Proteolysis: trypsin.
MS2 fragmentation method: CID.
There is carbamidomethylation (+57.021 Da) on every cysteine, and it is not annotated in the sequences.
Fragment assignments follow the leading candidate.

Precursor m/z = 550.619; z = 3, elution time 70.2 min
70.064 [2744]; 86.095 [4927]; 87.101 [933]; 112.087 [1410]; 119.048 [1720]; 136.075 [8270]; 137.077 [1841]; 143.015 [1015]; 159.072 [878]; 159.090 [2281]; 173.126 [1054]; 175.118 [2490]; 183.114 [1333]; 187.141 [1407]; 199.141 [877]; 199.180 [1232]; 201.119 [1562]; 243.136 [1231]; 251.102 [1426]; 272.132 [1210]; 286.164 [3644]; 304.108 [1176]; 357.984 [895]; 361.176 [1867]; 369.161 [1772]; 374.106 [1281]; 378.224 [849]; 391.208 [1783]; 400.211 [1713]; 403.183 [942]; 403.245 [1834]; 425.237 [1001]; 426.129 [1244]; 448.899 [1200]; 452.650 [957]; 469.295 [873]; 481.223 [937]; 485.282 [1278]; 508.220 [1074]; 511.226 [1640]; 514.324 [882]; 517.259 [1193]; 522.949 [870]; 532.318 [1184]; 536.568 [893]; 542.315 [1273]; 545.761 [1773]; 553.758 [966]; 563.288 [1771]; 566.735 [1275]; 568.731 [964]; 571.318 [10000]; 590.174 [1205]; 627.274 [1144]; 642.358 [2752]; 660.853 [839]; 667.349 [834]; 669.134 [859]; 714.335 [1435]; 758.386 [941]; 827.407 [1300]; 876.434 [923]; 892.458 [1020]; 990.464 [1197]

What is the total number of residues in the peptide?
Its length is 15 residues.

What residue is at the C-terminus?
R, that is, arginine.

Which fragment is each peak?
571.32 [y5], 136.08 [imm Y], 86.10 [imm L/I], 286.16 [y5++], 642.36 [y6], 70.06 [imm P], 175.12 [y1], 361.18 [y3], 137.08 [imm Y 13C], 545.76 [y10-H2O++], 251.10 [int(SY)], 112.09 [imm R-NH3], 827.41 [b8-H2O], 542.32 [b5], 243.14 [b2], 272.13 [y2-H2O], 990.46 [b9-H2O], 892.46 [y8], 425.24 [b4-H2O], 403.18 [int(VDTS)], 758.39 [b7], 514.32 [a5], 660.85 [y12++]

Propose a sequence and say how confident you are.
LESLVDTSYAPLADR (prob. 99%)